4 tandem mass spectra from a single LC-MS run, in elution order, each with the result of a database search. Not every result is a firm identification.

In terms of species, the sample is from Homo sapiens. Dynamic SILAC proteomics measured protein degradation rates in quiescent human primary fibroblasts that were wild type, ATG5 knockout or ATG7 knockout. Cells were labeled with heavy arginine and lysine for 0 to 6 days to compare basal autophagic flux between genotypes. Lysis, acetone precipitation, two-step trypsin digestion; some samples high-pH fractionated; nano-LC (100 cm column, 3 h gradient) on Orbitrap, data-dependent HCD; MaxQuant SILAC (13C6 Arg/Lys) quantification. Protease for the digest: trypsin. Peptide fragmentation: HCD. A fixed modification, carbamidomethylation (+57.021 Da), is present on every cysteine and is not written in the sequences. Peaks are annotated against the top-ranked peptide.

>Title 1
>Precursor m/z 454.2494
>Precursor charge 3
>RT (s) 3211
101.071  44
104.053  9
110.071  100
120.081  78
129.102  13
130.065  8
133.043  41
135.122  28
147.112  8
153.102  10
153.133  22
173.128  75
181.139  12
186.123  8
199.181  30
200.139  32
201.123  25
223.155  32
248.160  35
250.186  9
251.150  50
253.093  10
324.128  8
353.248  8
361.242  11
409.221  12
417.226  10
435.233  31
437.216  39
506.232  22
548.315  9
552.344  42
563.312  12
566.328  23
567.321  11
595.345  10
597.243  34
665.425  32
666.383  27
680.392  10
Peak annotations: 110.071 (immonium H), 120.081 (immonium F), 251.150 (b2), 248.160 (y2), 223.155 (a2), 435.233 (b4-H2O), 666.383 (y6), 566.328 (b5), 129.102 (y1-H2O), 361.242 (y3), 595.345 (y5), 548.315 (b5-H2O), 147.112 (y1)
Proposed sequence: HITTLQ[Deamidated]ASFLTK - 0.55 / HITTLQASFLTK isolated at M+1 - 0.30
From protein: Ras-related protein Rab-21 (RAB21, Q9UL25)

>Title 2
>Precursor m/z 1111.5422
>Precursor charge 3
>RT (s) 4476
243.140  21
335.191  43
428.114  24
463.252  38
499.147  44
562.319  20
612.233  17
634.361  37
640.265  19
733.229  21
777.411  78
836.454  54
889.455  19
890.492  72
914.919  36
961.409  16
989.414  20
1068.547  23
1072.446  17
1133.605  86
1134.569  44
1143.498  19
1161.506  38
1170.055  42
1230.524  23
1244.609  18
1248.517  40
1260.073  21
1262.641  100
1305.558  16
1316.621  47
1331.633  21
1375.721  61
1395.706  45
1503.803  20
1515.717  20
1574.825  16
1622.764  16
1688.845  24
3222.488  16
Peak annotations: 1262.641 (y11), 1133.605 (y10), 777.411 (y7), 890.492 (y8), 1375.721 (y12), 335.191 (y3), 1248.517 (b12), 463.252 (y4), 1161.506 (b11), 914.919 (b18^2+), 1688.845 (y15), 1230.524 (b12-H2O), 1503.803 (y13), 562.319 (y5), 989.414 (b9), 640.265 (b7), 1143.498 (b11-H2O), 1244.609 (y11-H2O), 1072.446 (b10-H2O), 1305.558 (b13), 1574.825 (y14)
Proposed sequence: EASHAGSWYTASGPQLNAQLEGWLSQVQSTK isolated at M+1 - 0.90
Calculated monoisotopic mass: 3330.5905 Da; From protein: Protein MEMO1 (MEMO1, Q9Y316); Residues the ladder does not order: E1-S7, W8-Y9, T10-A11, P14-L16, G22-W23, S25-Q26, S29-K31

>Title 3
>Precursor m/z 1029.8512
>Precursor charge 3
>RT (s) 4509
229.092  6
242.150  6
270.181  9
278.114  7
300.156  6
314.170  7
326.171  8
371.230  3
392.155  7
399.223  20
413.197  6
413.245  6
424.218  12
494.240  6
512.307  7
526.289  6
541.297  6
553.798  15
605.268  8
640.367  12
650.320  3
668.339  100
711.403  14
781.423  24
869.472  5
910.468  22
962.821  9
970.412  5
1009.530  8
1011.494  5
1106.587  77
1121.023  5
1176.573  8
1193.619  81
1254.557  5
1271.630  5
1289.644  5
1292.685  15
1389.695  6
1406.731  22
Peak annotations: 668.339 (y6), 1193.619 (y11), 1106.587 (y10), 781.423 (y7), 910.468 (y8), 1406.731 (y13), 399.223 (b4), 553.798 (y10^2+), 1292.685 (y12), 711.403 (b7), 640.367 (b6), 424.218 (y4), 270.181 (b3), 1009.530 (y9), 1176.573 (b11), 326.171 (internal-PVE), 314.170 (internal-AEL), 512.307 (b5), 392.155 (internal-NNY), 278.114 (internal-NY), 300.156 (internal-VAE), 242.150 (internal-LQ), 229.092 (internal-NN), 1389.695 (y13-NH3), 1289.644 (b12), 869.472 (b9), 1011.494 (b10-H2O), 371.230 (a4)
Proposed sequence: VVAELQAGTCFINNYNVSPVELPFGGYK isolated at M+1 - 0.80 / VVAELQAGTCFIN[Deamidated]NYNVSPVELPFGGYK - 0.05 / none of these - 0.15
From protein: 4-trimethylaminobutyraldehyde dehydrogenase (ALDH9A1, P49189)

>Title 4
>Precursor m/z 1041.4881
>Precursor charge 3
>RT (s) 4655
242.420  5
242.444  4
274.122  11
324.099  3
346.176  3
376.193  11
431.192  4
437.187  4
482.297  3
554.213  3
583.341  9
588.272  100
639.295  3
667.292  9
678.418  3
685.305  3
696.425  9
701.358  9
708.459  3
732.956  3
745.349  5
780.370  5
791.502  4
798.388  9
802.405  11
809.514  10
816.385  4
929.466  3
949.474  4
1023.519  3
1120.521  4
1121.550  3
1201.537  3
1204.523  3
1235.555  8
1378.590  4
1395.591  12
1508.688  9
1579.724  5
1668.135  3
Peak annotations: 588.272 (y5), 1395.591 (y12), 802.405 (y7), 376.193 (y3), 274.122 (b2), 701.358 (y6), 667.292 (b5-H2O), 798.388 (b6), 1508.688 (y13), 1235.555 (y11), 780.370 (b6-H2O), 1579.724 (y14), 949.474 (y8), 431.192 (internal-PFGE), 1120.521 (y10), 1378.590 (y12-NH3), 437.187 (b3), 324.099 (internal-CY), 685.305 (b5)
Proposed sequence: LCYFTLPFGESQVAICDGNFTIPDNSR isolated at M+1 - 0.85 / none of these - 0.15
Calculated monoisotopic mass: 3120.4321 Da; From protein: AP2-associated protein kinase 1 (AAK1, Q2M2I8); Residues the ladder does not order: L1-C2, F4-T5, P7-V13, G18-N19, P23-D24, N25-R27